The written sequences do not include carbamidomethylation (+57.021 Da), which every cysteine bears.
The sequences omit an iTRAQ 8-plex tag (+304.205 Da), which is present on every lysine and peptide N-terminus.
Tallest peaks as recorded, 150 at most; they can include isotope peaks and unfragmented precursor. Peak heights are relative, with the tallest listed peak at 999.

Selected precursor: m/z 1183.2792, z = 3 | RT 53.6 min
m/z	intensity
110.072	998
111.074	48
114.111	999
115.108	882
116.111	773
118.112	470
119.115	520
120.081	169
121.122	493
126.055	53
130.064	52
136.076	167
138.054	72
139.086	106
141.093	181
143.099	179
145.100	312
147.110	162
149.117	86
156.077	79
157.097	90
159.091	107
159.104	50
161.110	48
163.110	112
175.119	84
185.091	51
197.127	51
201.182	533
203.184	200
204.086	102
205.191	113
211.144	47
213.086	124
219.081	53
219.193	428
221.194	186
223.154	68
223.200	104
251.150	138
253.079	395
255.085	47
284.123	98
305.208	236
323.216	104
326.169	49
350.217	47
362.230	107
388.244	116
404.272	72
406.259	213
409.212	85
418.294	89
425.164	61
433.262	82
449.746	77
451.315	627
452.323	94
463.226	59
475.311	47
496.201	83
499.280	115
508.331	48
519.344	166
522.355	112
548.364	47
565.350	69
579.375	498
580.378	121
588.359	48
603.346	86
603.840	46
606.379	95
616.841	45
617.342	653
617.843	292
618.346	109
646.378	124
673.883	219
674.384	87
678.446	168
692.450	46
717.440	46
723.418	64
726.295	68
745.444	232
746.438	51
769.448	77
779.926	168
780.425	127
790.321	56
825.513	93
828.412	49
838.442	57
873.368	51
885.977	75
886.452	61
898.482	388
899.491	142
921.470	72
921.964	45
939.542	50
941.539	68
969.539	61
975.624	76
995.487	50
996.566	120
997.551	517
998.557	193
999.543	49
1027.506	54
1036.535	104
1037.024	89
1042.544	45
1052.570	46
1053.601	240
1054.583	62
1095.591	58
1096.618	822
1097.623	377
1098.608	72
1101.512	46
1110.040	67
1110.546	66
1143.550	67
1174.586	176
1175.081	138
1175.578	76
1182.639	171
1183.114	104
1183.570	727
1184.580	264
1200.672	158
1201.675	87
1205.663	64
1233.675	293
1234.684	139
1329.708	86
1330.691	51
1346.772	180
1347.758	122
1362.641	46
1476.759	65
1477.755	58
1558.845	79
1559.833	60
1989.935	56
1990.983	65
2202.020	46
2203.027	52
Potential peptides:
  TISYEVVHLPDPDATEFEFGGNFVGAK (0.99)
Mods: only the fixed ones
Molecular formula: C149[13C]14H243N37[15N]2O49
Precursor error: +0.7 ppm
Intensity explained: 62%
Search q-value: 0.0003
Taxon: Penaeus vannamei
Neutral mass: 3546.816 Da
Assigned peaks:
451.315: y(1)
522.355: y(2)
579.375: y(3)
678.446: y(4)
825.513: y(5)
939.542: y(6)
996.566: y(7)
1053.601: y(8)
1200.672: y(9)
1329.708: y(10)
1476.759: y(11)
995.487: y(16)++
406.259: b(1)
519.344: b(2)
606.379: b(3)
769.448: b(4)
898.482: b(5)
997.551: b(6)
1096.618: b(7)
1233.675: b(8)
617.342: b(8)++
1346.772: b(9)
673.883: b(9)++
1558.845: b(11)
779.926: b(11)++
885.977: b(13)++
921.470: b(14)++
1036.535: b(16)++
1174.586: b(18)++
588.359: b(3)-H2O
1027.506: b(16)-H2O++
157.097: int. VG
185.091: int. PD-CO
211.144: int. LP
213.086: int. PD
223.154: int. HL-CO
251.150: int. HL
284.123: int. PDA
326.169: int. LPD
350.217: int. VHL
425.164: int. PDPD
463.226: int. HLPD
496.201: int. PDPDA
110.072: immonium H
136.076: immonium Y
114.111: tag reporter
115.108: tag reporter
116.111: tag reporter
118.112: tag reporter
119.115: tag reporter
121.122: tag reporter
111.074: immonium H M+1
580.378: y(3) M+1
617.843: b(8)++ M+1
618.346: b(8)++ M+2
674.384: b(9)++ M+1
780.425: b(11)++ M+1
899.491: b(5) M+1
921.964: b(14)++ M+1
998.557: b(6) M+1
1097.623: b(7) M+1
1175.081: b(18)++ M+1
1175.578: b(18)++ M+2
1201.675: y(9) M+1
1234.684: b(8) M+1
1477.755: y(11) M+1

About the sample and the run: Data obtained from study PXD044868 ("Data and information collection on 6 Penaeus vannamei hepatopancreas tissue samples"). The sample was prepared from Penaeus vannamei. Conditions of this sample: material: hepatopancreas; treatment: white spot syndrome virus infection; time: 12 h post infection. Proteins were cut into peptides with trypsin. For these measurements the instrument was Q Exactive HF.